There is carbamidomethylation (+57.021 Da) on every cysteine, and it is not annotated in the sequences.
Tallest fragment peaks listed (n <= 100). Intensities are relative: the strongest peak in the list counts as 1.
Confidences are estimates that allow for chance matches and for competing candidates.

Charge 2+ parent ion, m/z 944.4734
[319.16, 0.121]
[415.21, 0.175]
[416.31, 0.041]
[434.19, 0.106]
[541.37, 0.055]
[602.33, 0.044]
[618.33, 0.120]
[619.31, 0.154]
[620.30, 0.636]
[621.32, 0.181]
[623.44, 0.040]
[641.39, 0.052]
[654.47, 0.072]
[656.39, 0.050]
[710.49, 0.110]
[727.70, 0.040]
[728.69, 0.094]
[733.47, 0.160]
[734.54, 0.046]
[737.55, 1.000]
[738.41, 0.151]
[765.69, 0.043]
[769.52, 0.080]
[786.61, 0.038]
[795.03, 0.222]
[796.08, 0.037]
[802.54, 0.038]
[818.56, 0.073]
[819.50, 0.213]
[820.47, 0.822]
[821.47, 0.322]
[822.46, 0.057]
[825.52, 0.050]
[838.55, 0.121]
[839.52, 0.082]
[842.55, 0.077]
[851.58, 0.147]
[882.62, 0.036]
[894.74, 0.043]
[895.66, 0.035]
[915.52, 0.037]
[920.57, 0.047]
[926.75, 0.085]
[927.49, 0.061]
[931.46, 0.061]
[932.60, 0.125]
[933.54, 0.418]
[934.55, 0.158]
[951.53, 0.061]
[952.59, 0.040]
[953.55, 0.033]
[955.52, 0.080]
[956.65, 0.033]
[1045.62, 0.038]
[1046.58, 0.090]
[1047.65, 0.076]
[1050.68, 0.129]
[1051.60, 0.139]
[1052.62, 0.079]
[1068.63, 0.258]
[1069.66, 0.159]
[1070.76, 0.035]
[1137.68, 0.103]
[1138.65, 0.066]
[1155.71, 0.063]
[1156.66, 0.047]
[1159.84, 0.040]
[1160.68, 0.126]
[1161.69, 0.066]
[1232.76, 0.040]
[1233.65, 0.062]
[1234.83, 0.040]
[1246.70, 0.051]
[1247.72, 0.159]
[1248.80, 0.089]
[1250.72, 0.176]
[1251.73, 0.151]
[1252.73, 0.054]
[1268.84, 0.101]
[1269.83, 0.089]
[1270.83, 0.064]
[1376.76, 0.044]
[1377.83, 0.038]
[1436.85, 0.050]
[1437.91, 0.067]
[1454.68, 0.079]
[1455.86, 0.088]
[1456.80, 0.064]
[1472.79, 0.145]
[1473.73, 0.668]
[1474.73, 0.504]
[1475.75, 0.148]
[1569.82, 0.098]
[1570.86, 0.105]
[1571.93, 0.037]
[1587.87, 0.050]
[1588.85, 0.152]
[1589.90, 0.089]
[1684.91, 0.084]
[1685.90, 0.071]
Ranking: {"VSIDPESNIISIWN[Deamidated]N[Deamidated]GK": "confident, 99%"}
Molecular formula: C83H130N20O30; Theoretical neutral mass: 1886.9262 Da; Mass error: +3.2 ppm; Explained intensity: 74%; Cleavages seen: 14 of 16; Protein: DNA topoisomerase 2-beta (TOP2B, Q02880); Organism: Homo sapiens; Precursor neutral mass: 1886.932 Da
Fragment assignments:
319.16 → y3+
415.21 → b4+
434.19 → y4+
602.33 → y5-H2O+
620.30 → y5+
621.32 → y5+ M+1
623.44 → b6-H2O+
641.39 → b6+
710.49 → b7-H2O+
733.47 → y6+
734.54 → y6+ M+1
737.55 → y13++
795.03 → y14++
820.47 → y7+
821.47 → y7+ M+1
825.52 → b8-NH3+
842.55 → b8+
851.58 → y15++
915.52 → y8-H2O+
933.54 → y8+
934.55 → y8+ M+1
955.52 → b9+
956.65 → b9+ M+1
1046.58 → y9+
1047.65 → y9+ M+1
1050.68 → b10-H2O+
1051.60 → b10-NH3+
1052.62 → b10-NH3+ M+1
1068.63 → b10+
1069.66 → b10+ M+1
1137.68 → b11-H2O+
1155.71 → b11+
1156.66 → b11+ M+1
1160.68 → y10+
1161.69 → y10+ M+1
1247.72 → y11+
1248.80 → y11+ M+1
1250.72 → b12-H2O+
1268.84 → b12+
1269.83 → b12+ M+1
1376.76 → y12+
1377.83 → y12+ M+1
1436.85 → b13-H2O+
1437.91 → b13-NH3+
1454.68 → b13+
1455.86 → y13-H2O+
1473.73 → y13+
1474.73 → y13+ M+1
1569.82 → b14+
1570.86 → y14-H2O+
1571.93 → y14-H2O+ M+1
1588.85 → y14+
1589.90 → y14+ M+1
1684.91 → b15+
1685.90 → b15+ M+1

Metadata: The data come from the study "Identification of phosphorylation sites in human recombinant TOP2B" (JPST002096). This one is from Homo sapiens. The sample: strain: HEK293 (protein source); material: recombinant deubiquitinated TOP2B protein, gel band; treatment: ERK2 kinase; method: nano C18 LC-MS/MS, LTQ-Orbitrap Velos Pro, CID top-10. Proteolytic enzyme: trypsin. MS/MS fragmentation: CID. Fragment m/z values are accurate only to about 0.5.